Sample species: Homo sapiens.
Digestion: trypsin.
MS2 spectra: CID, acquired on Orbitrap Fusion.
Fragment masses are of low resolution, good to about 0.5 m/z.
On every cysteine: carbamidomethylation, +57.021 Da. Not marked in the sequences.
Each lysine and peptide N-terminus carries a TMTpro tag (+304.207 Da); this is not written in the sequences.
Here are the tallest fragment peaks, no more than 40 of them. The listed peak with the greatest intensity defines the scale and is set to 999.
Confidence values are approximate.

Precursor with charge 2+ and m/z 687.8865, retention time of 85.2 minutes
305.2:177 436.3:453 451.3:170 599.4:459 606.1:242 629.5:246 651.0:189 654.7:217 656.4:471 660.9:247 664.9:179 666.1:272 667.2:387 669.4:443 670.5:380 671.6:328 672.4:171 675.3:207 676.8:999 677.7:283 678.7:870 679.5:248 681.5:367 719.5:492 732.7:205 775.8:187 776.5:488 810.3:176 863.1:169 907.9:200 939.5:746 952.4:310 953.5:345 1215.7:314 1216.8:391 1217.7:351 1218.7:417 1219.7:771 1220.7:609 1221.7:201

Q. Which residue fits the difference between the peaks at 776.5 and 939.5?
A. Here the gap is 163.0, a match for tyrosine (Y) with its residue mass of 163.1.

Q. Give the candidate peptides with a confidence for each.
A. MYGPGGGK
Chance of being right: 0.99
Other possibilities: none close

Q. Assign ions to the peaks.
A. 678.7: precursor-H2O²⁺; 939.5: y7; 719.5: y5; 776.5: y6; 656.4: b3; 599.4: b2; 436.3: b1; 451.3: y1

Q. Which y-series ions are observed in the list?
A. y1, y5, y6 and y7.

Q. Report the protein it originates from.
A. Pancreatic adenocarcinoma up-regulated factor (ZG16B, Q96DA0), residues 19 to 26.